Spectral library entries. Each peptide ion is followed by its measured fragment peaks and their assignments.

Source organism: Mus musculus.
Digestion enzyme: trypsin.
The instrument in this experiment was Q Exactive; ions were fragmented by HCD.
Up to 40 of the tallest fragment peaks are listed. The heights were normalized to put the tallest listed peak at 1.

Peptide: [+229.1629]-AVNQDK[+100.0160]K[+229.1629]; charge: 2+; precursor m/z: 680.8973
• (230.170 1.000) (tag ion)
• (301.208 0.471) (b1)
• (158.118 0.464)
• (630.888 0.410)
• (604.387 0.357) (y2)
• (455.178 0.313)
• (757.404 0.298) (b5)
• (427.183 0.296)
• (188.128 0.235)
• (566.841 0.209)
• (504.371 0.202)
• (273.213 0.199) (a1)
• (400.276 0.185) (b2)
• (703.431 0.181)
• (376.276 0.176) (y1)
• (1205.667 0.175)
• (433.298 0.154)
• (375.249 0.137)
• (356.146 0.121)
• (514.320 0.112) (b3)
• (372.281 0.105) (a2)
• (1105.650 0.105)
• (802.501 0.093)
• (660.385 0.091)
• (1203.659 0.088)
• (274.165 0.083)
• (672.385 0.079) (precursor-NH3 2+)
• (186.153 0.074)
• (384.140 0.074)
• (186.076 0.073)
• (188.160 0.068)
• (642.376 0.068) (b4)
• (554.246 0.061)
• (184.133 0.061)
• (420.243 0.061)
• (561.358 0.060)
• (961.506 0.059)
• (1103.646 0.056)
• (632.884 0.055)
• (174.153 0.053)
Certainty: highly likely